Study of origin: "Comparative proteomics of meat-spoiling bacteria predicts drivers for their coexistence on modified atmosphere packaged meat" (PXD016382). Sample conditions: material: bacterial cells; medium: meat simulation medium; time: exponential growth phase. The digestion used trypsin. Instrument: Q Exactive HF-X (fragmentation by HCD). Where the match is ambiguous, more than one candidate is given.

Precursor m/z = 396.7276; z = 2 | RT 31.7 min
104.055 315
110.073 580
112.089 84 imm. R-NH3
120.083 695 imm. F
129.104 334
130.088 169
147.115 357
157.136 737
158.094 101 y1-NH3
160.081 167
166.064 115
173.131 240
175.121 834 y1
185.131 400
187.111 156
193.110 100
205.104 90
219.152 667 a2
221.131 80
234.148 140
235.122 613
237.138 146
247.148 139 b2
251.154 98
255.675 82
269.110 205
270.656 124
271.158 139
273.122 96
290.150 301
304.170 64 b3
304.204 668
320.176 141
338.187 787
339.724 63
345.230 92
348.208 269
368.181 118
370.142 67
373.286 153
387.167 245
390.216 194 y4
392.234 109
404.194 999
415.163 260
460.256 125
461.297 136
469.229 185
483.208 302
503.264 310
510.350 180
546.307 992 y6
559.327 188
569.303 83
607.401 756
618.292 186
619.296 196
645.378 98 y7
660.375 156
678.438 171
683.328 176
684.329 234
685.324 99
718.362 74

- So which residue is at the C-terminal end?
  The residue is arginine (R).

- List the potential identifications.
  FVGVGASR (near certain)

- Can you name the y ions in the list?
  y1, y4, y6 and y7.

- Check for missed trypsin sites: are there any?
  It has none.

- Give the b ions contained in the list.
  b2 and b3.